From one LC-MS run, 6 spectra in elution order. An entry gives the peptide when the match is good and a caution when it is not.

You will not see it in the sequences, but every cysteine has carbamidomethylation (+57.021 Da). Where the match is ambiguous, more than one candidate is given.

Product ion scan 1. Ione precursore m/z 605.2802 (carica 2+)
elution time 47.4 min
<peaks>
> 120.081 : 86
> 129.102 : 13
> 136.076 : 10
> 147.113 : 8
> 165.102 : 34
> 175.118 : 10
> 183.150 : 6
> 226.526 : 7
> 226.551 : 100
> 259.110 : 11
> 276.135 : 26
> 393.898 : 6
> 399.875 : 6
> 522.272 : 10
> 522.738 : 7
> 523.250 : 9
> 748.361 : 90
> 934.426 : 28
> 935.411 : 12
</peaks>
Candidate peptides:
1. FQADPEAFER [0.90]
Peak identities:
* 120.081 = immonium F
* 175.118 = y1
* 259.110 = b2-NH3
* 276.135 = b2
* 522.272 = y4
* 522.738 = y9-H2O^2
* 748.361 = y6
* 934.426 = y8

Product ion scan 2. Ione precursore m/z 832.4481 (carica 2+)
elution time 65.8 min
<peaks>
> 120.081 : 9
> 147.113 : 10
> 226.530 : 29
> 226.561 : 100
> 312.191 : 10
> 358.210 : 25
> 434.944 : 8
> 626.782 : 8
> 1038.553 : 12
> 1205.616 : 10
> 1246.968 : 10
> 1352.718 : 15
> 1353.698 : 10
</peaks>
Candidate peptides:
1. TPIFTSSTLSASLPNK [0.90]
Peak identities:
* 120.081 = immonium F
* 147.113 = y1
* 312.191 = b3
* 358.210 = y3
* 1205.616 = y12
* 1352.718 = y13

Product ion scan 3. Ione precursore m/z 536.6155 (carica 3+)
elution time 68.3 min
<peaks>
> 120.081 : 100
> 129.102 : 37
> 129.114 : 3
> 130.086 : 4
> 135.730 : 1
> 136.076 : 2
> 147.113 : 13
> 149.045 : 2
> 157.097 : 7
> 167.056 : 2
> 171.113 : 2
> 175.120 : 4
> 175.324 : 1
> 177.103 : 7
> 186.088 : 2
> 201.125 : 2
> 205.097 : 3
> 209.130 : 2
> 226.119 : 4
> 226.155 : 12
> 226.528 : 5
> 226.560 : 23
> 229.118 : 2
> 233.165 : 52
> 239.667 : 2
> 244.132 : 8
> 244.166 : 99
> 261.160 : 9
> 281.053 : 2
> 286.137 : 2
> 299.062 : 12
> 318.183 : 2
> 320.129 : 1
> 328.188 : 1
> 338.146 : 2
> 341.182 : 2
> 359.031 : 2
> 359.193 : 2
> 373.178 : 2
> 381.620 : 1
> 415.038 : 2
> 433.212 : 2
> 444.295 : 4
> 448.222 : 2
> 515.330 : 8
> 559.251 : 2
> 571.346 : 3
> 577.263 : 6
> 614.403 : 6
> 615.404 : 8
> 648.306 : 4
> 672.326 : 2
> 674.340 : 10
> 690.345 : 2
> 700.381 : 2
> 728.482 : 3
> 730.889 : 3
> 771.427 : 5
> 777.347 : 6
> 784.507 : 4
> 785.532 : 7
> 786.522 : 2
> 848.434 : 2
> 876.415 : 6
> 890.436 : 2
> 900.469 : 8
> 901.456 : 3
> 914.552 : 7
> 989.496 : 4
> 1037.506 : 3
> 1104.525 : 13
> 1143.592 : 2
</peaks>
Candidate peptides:
1. FLGFDKEAEVLDPK [0.99]
Peak identities:
* 120.081 = immonium F
* 129.102 = y1-H2O
* 130.086 = y1-NH3
* 147.113 = y1
* 171.113 = internal LG
* 177.103 = internal GF-CO
* 201.125 = internal EV-CO
* 205.097 = internal GF
* 226.155 = y2-H2O
* 229.118 = internal EV
* 233.165 = a2
* 244.132 = internal DK
* 244.166 = y2
* 261.160 = b2
* 318.183 = b3
* 328.188 = internal VLD
* 341.182 = y3-H2O
* 359.193 = y3
* 433.212 = internal LGFD
* 448.222 = internal GFDK
* 571.346 = y5
* 674.340 = y12^2
* 730.889 = y13^2
* 771.427 = y7
* 890.436 = b8-H2O
* 900.469 = y8
* 1143.592 = y10

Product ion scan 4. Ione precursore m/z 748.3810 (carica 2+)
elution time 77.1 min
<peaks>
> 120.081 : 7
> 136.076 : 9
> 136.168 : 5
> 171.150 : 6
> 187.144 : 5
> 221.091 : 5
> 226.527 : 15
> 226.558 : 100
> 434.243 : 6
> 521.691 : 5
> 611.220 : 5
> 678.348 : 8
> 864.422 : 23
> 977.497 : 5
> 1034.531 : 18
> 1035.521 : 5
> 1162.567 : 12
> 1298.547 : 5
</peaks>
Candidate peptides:
1. YGLGAGIWTSDLSR [0.90]
Peak identities:
* 136.076 = immonium Y
* 221.091 = b2
* 678.348 = y6
* 864.422 = y7
* 977.497 = y8
* 1034.531 = y9
* 1162.567 = y11

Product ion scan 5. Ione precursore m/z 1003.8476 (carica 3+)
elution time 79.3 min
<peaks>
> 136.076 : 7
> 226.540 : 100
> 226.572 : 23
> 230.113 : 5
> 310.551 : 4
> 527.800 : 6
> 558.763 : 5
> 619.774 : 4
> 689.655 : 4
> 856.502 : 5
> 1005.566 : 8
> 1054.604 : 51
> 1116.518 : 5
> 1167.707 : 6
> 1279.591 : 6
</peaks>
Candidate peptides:
1. RGEVGTTDSVNYTEYGLLPTGQVNLIGR [0.60]
2. something else [0.40]
Peak identities:
* 136.076 = immonium Y
* 527.800 = y10^2
* 558.763 = b11^2
* 856.502 = y8
* 1054.604 = y10
* 1116.518 = b11
* 1167.707 = y11
* 1279.591 = b12

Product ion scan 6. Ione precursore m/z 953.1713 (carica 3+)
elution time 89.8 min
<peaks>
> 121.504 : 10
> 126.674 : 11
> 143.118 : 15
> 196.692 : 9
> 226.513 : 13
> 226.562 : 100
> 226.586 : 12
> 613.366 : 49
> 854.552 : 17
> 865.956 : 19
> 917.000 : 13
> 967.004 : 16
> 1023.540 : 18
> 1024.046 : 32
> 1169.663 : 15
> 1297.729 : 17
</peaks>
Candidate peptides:
1. GLDQADLVLTTGGTSMGASDLLKPVIER [0.60]
2. something else [0.40]
Peak identities:
* 143.118 = a2
* 613.366 = y5
* 854.552 = y7
* 865.956 = y17^2
* 967.004 = y19^2
* 1023.540 = y20^2
* 1024.046 = y20^2 13C
* 1297.729 = y12

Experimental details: The sample comes from Fomitopsis pinicola. Cleavage enzyme: trypsin. The spectra were recorded on Orbitrap Exploris 480.